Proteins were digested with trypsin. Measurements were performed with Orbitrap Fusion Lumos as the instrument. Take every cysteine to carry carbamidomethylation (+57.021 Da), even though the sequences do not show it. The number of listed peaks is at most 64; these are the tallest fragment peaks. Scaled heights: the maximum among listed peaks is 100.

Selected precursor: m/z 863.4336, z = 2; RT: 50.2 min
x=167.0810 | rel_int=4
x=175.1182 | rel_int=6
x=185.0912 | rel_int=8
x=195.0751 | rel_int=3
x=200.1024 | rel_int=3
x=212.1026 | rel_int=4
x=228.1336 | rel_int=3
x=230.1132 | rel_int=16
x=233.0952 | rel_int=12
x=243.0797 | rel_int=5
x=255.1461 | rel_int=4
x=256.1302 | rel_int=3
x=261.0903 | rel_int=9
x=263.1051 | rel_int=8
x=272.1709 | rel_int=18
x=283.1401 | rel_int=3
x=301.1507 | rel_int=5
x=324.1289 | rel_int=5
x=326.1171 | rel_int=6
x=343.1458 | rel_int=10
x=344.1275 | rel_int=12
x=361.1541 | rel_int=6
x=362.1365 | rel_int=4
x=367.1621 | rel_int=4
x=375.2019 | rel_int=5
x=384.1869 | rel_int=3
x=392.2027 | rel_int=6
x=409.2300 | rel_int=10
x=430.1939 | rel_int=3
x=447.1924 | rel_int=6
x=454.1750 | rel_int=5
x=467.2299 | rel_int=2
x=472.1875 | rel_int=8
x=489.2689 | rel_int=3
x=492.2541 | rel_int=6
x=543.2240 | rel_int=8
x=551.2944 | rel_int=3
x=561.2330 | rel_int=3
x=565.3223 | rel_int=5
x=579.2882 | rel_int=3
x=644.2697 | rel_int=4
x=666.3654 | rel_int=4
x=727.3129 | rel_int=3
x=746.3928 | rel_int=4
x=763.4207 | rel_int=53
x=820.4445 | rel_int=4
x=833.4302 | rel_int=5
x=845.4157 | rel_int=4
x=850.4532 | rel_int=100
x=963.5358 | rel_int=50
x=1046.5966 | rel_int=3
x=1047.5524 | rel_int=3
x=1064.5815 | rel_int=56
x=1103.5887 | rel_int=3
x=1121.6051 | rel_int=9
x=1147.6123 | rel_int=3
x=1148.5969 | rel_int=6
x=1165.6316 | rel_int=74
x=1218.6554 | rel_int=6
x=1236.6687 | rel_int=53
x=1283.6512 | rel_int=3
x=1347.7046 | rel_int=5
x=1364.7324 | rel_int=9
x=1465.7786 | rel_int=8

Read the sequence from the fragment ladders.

Precursor record: m/z 863.4336 | charge 2+ | neutral mass 1724.853 Da.

y series from the C-terminal end, starting value H2O + H+ (19.018):
y1 175.1182: +156.1004 = R
y2 272.1709: +97.0527 = P
y3 409.2300: +137.0591 = H
y 565.3223: +156.0923 = a gap (could be R, or G + V, in either order)
y 666.3654: +101.0431 = T
y 763.4207: +97.0553 = P
y 850.4532: +87.0325 = S
y 963.5358: +113.0826 = L/I
y 1064.5815: +101.0457 = T
y 1165.6316: +101.0501 = T
y 1236.6687: +71.0371 = A
y 1364.7324: +128.0637 = Q
y 1465.7786: +101.0462 = T
The gap from the last y ion to the whole peptide (MH+) is 260.08, which corresponds to a gap (could be E + M, in either order)

b fragments, read from the N-terminus, starting with one proton (1.007):
b2 261.0903: +260.0830 = a gap (could be E + M, in either order)
b3 362.1365: +101.0462 = T
b5 561.2330: +199.0965 = a gap (could be A + Q, in either order)

Reading, N- to C-terminus: [260.0830 Da]TQATTLSPT[156.0923 Da]HPR (unresolved stretches are given as masses). Each L may be isoleucine.

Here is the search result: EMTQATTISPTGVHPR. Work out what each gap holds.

The gap of 260.0830 is EM, calculated 260.083.
The gap of 156.0923 is GV, calculated 156.090.
Peptide mass: 1724.852 Da (calculated).

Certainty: almost certain
What each peak is: [(175.1182, "y(1)+"), (272.1709, "y(2)+"), (409.2300, "y(3)+"), (565.3223, "y(5)+"), (666.3654, "y(6)+"), (763.4207, "y(7)+"), (850.4532, "y(8)+"), (963.5358, "y(9)+"), (1064.5815, "y(10)+"), (1165.6316, "y(11)+"), (1236.6687, "y(12)+"), (1364.7324, "y(13)+"), (1465.7786, "y(14)+"), (261.0903, "b(2)+"), (362.1365, "b(3)+"), (561.2330, "b(5)+"), (255.1461, "y(2)-NH3+"), (392.2027, "y(3)-NH3+"), (746.3928, "y(7)-NH3+"), (833.4302, "y(8)-NH3+"), (1047.5524, "y(10)-NH3+"), (1147.6123, "y(11)-H2O+"), (1148.5969, "y(11)-NH3+"), (1218.6554, "y(12)-H2O+"), (1347.7046, "y(13)-NH3+"), (243.0797, "b(2)-H2O+"), (344.1275, "b(3)-H2O+"), (472.1875, "b(4)-H2O+"), (543.2240, "b(5)-H2O+"), (644.2697, "b(6)-H2O+"), (233.0952, "a(2)+"), (167.0810, "internal-SP-H2O"), (185.0912, "internal-SP"), (200.1024, "internal-QA"), (212.1026, "internal-TQ-H2O"), (230.1132, "internal-TQ"), (256.1302, "internal-PTG"), (283.1401, "internal-TQA-H2O"), (301.1507, "internal-TQA"), (343.1458, "internal-MTQ-H2O"), (361.1541, "internal-MTQ"), (492.2541, "internal-PTGVH")]